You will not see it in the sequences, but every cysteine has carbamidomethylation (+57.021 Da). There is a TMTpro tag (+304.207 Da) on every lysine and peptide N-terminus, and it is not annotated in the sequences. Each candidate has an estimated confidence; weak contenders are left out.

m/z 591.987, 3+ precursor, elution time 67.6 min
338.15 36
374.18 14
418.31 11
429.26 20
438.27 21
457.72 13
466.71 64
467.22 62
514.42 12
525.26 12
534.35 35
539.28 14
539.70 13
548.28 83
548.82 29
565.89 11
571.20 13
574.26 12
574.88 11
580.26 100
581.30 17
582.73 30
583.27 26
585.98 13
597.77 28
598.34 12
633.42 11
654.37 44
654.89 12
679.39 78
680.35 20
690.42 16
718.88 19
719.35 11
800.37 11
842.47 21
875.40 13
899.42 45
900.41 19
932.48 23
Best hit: IGTGGGQGYVLEYR (confidence 99%)
Share of listed intensity explained: 78% | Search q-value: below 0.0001 | From protein: 3-isopropylmalate dehydratase large subunit (leuC, A0A291QGR0) | Neutral mass: 1772.939 Da | Order not fixed by the main ion series: G2-G4
Peak annotations:
* 338.15 = y2
* 418.31 = b1
* 429.26 = b7-H2O++
* 438.27 = b7++
* 457.72 = b8-H2O++
* 466.71 = b8++
* 467.22 = y3
* 514.42 = y8++
* 539.28 = b9-H2O++
* 548.28 = b9++ or a3
* 571.20 = y10++
* 580.26 = y4
* 581.30 = y4 M+1
* 585.98 = precursor-H2O+++
* 597.77 = b10++
* 633.42 = b4
* 654.37 = b11++
* 679.39 = y5
* 680.35 = y5 M+1
* 690.42 = b5
* 718.88 = b12++
* 800.37 = b13++
* 842.47 = y6
* 875.40 = b7
* 899.42 = y7
* 900.41 = y7 M+1
* 932.48 = b8

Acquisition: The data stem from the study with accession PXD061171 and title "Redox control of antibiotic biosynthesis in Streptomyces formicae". Organism(s): Streptomyces formicae. Experimental condition: material: whole-cell biomass; medium: SFM agar; time: 5 days growth. The proteins had been digested by trypsin. The mass spectrometer used was Orbitrap Eclipse, with CID as the fragmentation method. MS2 resolution: low (0.5 m/z tolerance).